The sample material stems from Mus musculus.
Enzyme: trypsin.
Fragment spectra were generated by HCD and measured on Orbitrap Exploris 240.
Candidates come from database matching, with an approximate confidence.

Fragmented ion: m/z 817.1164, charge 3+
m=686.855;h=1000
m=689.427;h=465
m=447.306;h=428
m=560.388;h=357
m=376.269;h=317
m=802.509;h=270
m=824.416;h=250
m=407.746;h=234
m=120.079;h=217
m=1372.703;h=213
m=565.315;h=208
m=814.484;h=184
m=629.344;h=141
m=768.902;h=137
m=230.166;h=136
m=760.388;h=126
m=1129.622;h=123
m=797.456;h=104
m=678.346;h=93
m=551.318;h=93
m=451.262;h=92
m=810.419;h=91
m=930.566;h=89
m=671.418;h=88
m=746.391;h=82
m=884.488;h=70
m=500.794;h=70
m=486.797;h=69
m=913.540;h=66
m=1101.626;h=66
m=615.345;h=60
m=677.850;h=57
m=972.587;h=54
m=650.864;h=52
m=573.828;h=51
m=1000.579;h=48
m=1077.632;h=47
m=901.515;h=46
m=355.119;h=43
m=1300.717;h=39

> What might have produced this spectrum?
[TMT6plex]-SRLLDSVEQDFQLEIAK[TMT6plex] 99%

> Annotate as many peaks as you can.
* 376.269 = y1
* 447.306 = y2
* 560.388 = y3
* 689.427 = y4
* 802.509 = y5
* 930.566 = y6
* 1077.632 = y7
* 814.484 = b5
* 407.746 = b5++
* 901.515 = b6
* 451.262 = b6++
* 1000.579 = b7
* 500.794 = b7++
* 1129.622 = b8
* 565.315 = b8++
* 629.344 = b9++
* 1372.703 = b10
* 686.855 = b10++
* 760.388 = b11++
* 824.416 = b12++
* 671.418 = y4-H2O
* 913.540 = y6-NH3
* 797.456 = b5-NH3
* 884.488 = b6-NH3
* 677.850 = b10-H2O++
* 678.346 = b10-NH3++
* 972.587 = a7
* 1101.626 = a8
* 120.079 = imm(F)
* 230.166 = whole tag

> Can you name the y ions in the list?
y1, y2, y3, y4, y5, y6 and y7.

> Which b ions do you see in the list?
b5, b6, b7, b8, b9, b10, b11 and b12.

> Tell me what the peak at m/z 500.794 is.
m/z 500.794 = b7++; the first 7 residues (SRLLDSV), charge 2+.